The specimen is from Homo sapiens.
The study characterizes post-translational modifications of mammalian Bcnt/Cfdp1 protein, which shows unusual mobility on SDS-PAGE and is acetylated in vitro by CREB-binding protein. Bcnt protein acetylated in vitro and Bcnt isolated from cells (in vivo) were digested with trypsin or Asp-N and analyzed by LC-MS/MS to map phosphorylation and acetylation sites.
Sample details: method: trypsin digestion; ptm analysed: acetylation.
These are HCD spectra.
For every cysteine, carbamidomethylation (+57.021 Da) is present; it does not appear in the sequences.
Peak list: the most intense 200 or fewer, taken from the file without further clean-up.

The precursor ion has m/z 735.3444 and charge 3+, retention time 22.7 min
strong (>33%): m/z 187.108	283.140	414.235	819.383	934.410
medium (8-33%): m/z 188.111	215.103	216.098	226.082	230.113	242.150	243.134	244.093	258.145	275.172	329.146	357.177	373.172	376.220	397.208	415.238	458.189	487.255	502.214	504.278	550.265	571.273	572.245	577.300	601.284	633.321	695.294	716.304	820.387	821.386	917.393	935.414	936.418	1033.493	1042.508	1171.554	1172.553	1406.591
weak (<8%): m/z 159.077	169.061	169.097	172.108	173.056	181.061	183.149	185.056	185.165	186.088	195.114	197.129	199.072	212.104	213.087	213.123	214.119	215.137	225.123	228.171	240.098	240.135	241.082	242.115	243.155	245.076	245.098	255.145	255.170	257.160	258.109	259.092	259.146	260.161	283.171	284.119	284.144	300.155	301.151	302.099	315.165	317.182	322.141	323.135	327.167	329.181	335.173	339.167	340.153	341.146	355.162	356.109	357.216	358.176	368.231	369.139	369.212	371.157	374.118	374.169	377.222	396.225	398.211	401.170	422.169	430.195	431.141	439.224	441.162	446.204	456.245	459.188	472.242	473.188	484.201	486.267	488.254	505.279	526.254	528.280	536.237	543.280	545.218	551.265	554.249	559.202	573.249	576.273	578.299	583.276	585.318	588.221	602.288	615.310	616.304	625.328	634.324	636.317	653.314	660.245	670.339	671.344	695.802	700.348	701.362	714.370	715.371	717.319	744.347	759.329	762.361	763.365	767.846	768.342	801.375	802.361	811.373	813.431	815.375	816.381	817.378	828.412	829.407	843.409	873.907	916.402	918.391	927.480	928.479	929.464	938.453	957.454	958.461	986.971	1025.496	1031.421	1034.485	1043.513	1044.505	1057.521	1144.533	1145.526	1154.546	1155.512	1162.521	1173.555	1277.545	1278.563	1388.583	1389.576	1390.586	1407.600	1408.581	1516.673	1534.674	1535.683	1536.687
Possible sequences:
#1 DVNELVKEDEVDGEEQTQK | 99%
Modified residues: none; Calculated monoisotopic mass: 2203.0128 Da; Precursor error: -0.7 ppm; Intensity explained: 62%; Protein match: Craniofacial development protein 1 (CFDP1, Q9UEE9); Observed mass: 2203.011 Da
Annotation: 173.056: int DG, 187.108: a2, 188.111: a2 isotope, 212.104: int QT-H2O, 214.119: int VN, 215.103: b2, 215.137: int EL-CO, 216.098: int NE-CO, 225.123: int EL-H2O, 226.082: int NE-H2O, 228.171: int VK, 230.113: int QT, 240.098: int EQ-H2O, 241.082: int EE-H2O, 243.134: int EL, 244.093: int NE, 245.076: int ED, 245.098: int NE isotope, 257.160: y2-H2O, 258.109: int EQ, 258.145: y2-NH3, 259.092: int EE, 259.146: y2-NH3 isotope, 275.172: y2, 301.151: a3, 302.099: int DGE, 329.146: b3, 339.167: int NEL-H2O, 356.109: int EDE-H2O, 357.177: int NEL, 357.216: int VKE, 373.172: y6-NH3++, 374.118: int EDE, 376.220: y3, 377.222: y3 isotope, 401.170: int EVDG, 430.195: a4, 431.141: int DGEE, 441.162: b4-NH3, 456.245: int VNEL, 458.189: b4, 459.188: b4 isotope, 472.242: int VKED, 473.188: int EDEV, 486.267: y4-H2O, 487.255: y4-NH3, 488.254: y4-NH3 isotope, 502.214: int KEDE, 504.278: y4, 505.279: y4 isotope, 543.280: a5, 554.249: b5-NH3, 571.273: b5, 615.310: y5-H2O, 633.321: y5, 634.324: y5 isotope, 653.314: b6-NH3, 670.339: b6, 671.344: b6 isotope, 695.294: y12-NH3++, 695.802: y12-NH3++ isotope, 744.347: y6-H2O, 759.329: y13-NH3++, 762.361: y6, 763.365: y6 isotope, 767.846: y13++, 768.342: y13++ isotope, 801.375: y7-H2O, 802.361: y7-NH3, 819.383: y7, 820.387: y7 isotope, 821.386: y7 2nd isotope, 916.402: y8-H2O, 917.393: y8-NH3, 918.391: y8-NH3 isotope, 927.480: b8, 928.479: b8 isotope, 934.410: y8, 935.414: y8 isotope, 936.418: y8 2nd isotope, 938.453: y16++, 1042.508: b9, 1043.513: b9 isotope, 1162.521: y10, 1171.554: b10, 1172.553: b10 isotope, 1173.555: b10 2nd isotope, 1277.545: y11, 1388.583: y12-H2O, 1389.576: y12-H2O isotope, 1390.586: y12-H2O 2nd isotope, 1406.591: y12, 1407.600: y12 isotope, 1516.673: y13-H2O, 1534.674: y13, 1535.683: y13 isotope, 1536.687: y13 2nd isotope